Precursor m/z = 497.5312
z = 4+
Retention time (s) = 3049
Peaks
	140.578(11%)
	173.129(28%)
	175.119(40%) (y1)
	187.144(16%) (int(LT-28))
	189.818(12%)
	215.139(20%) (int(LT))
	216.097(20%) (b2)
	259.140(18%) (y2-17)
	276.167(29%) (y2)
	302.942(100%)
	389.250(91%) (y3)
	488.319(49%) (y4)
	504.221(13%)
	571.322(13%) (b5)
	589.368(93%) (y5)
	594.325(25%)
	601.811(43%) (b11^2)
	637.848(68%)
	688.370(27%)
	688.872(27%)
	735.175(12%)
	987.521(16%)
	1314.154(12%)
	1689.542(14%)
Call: SQKQVKVEMSGPVTVLTR
Chance of being right: 0.90
Competing matches: none found
PTMs: none
Theoretical neutral mass: 1986.0932 Da
Error: +1.3 ppm
Explained intensity: 54%
Bond coverage: 8 of 17
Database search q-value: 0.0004
Protein: Methylcytosine dioxygenase TET2 (TET2, Q6N021)
Residues whose order the peaks leave open: S1-Q2, K3-V5, K6-G11, P12-V13

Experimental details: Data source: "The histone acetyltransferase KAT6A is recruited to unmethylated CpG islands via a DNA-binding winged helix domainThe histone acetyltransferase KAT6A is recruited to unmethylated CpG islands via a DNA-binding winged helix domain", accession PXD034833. Material from Homo sapiens was analysed. Sample details: strain: HEK293; material: cells; extract: FLAG immunoprecipitation. Protease for the digest: trypsin. Acquisition: HCD on Q Exactive HF.